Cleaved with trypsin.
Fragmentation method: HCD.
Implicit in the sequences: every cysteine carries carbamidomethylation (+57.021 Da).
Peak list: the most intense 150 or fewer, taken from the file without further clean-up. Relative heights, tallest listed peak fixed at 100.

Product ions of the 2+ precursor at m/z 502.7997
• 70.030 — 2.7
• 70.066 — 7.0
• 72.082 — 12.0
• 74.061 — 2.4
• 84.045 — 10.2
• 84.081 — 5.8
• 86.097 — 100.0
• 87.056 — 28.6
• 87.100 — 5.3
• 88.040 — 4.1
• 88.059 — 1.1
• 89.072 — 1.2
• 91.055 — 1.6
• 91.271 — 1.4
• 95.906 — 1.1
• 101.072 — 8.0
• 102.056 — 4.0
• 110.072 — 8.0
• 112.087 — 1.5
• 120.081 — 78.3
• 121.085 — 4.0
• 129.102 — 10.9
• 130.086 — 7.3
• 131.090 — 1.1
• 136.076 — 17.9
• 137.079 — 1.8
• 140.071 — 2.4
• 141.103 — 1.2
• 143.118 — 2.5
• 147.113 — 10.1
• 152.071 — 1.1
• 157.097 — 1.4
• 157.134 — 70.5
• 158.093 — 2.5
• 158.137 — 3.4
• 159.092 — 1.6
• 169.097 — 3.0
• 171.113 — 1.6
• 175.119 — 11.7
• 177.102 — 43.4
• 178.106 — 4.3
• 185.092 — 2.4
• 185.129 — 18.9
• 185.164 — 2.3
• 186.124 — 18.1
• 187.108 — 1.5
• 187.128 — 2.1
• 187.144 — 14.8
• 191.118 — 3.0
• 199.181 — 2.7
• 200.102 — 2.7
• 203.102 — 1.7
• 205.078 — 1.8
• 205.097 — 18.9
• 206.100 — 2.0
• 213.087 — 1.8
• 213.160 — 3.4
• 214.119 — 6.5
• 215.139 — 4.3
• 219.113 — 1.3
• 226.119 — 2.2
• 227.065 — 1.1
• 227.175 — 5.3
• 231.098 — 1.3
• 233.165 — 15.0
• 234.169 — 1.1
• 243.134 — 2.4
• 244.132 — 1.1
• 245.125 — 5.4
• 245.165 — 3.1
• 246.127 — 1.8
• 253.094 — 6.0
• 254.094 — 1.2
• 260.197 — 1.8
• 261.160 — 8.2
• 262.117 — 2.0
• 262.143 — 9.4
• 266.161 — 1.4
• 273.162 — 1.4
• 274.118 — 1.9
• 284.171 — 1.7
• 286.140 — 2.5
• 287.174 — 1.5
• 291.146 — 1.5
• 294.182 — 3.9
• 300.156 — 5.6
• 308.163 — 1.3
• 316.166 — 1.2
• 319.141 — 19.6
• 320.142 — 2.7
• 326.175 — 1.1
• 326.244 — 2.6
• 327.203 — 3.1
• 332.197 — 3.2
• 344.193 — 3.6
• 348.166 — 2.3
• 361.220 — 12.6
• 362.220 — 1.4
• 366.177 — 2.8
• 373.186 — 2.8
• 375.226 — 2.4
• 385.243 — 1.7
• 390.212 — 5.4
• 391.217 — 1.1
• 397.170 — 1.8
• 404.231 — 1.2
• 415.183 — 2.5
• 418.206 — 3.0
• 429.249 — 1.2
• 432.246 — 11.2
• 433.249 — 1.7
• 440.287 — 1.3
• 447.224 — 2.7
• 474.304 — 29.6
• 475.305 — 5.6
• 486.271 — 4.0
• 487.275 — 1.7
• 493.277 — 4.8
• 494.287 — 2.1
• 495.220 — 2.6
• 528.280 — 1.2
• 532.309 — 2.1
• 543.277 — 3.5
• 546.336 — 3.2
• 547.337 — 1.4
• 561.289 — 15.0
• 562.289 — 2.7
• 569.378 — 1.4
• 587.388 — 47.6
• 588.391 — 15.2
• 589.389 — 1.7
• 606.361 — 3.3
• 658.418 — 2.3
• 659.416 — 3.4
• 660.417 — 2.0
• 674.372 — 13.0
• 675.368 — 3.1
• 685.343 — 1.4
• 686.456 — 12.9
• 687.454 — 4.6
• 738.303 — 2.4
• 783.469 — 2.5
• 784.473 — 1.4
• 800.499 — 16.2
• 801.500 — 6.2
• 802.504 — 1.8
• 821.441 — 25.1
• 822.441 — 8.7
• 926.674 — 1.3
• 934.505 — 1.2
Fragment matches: {"72.082": "immonium V", "86.097": "immonium L/I", "87.056": "immonium N", "87.100": "immonium L/I M+1", "88.059": "immonium N M+1", "112.087": "immonium R-NH3", "120.081": "immonium F", "121.085": "immonium F M+1", "158.093": "y1-NH3", "169.097": "internal VS-H2O", "175.119": "y1", "177.102": "a2", "178.106": "a2 M+1", "185.164": "internal VL-CO", "186.124": "internal NV-CO", "187.108": "internal VS", "187.128": "internal NV-CO M+1", "199.181": "internal LL-CO", "205.097": "b2", "206.100": "b2 M+1", "213.160": "internal VL", "214.119": "internal NV", "227.175": "internal LL", "245.125": "y2-NH3", "246.127": "y2-NH3 M+1", "262.117": "internal FN", "291.146": "a3", "319.141": "b3", "320.142": "b3 M+1", "326.244": "internal VLL", "327.203": "internal NVL", "344.193": "y3-NH3", "361.220": "y3", "362.220": "y3 M+1", "390.212": "a4", "391.217": "a4 M+1", "418.206": "b4", "440.287": "internal NVLL", "474.304": "y4", "475.305": "y4 M+1", "494.287": "precursor-NH3^2", "569.378": "y5-H2O", "587.388": "y5", "588.391": "y5 M+1", "589.389": "y5 M+2", "686.456": "y6", "687.454": "y6 M+1", "783.469": "y7-NH3", "784.473": "y7-NH3 M+1", "800.499": "y7", "801.500": "y7 M+1", "802.504": "y7 M+2"}
Best candidate: GFNVLLVSR (very strong)
Modifications: none; Order not shown by the fragments: G1-F2, V7-S8
Likely also present: AIFLEGLDK (2+), giving y1 147.113, b2 185.129, b3 332.197, y3 375.226, y4 432.246, y5 561.289, y6 674.372, y7 821.441